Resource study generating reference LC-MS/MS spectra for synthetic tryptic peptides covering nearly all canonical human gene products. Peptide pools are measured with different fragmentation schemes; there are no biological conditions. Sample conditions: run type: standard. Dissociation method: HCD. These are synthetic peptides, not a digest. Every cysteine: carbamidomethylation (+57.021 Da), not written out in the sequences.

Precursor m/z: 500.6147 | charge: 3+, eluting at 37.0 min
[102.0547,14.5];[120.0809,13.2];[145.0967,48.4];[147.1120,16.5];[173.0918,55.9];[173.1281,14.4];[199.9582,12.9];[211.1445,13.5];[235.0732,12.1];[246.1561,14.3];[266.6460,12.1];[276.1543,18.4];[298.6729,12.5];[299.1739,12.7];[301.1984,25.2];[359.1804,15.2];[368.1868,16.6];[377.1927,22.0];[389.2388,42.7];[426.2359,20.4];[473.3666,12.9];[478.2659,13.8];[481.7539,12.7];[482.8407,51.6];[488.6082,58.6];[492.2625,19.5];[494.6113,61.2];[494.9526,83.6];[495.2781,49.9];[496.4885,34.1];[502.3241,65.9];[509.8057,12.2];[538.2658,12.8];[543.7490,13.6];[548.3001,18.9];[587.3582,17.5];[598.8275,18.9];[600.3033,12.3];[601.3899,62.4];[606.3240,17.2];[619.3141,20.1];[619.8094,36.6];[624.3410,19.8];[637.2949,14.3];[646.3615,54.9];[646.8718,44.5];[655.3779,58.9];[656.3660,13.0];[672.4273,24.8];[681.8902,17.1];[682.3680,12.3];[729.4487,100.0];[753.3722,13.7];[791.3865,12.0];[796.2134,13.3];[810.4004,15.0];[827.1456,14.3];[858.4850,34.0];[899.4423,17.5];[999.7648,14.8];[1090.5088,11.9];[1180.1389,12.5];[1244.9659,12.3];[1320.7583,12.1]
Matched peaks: 147.1120 [y(1)]; 276.1543 [y(2)]; 389.2388 [y(3)]; 502.3241 [y(4)]; 601.3899 [y(5)]; 301.1984 [y(5)++]; 672.4273 [y(6)]; 729.4487 [y(7)]; 858.4850 [y(8)]; 173.0918 [b(2)]; 899.4423 [b(10)]; 548.3001 [y(11)-H2O++]; 598.8275 [y(12)-H2O++]; 426.2359 [b(5)-H2O]; 753.3722 [b(8)-H2O]; 810.4004 [b(9)-H2O]; 145.0967 [a(2)]; 494.6113 [p-H2O+++]; 102.0547 [immonium E]
First choice: TALTGPTEGAVLLEK, 99%
PTMs: none
Formula: C66H114N16O23
Calculated monoisotopic mass: 1498.8243 Da
Precursor error: -1.3 ppm
Intensity explained: 41%
Residues whose order the peaks leave open: T1-A2, L3-T7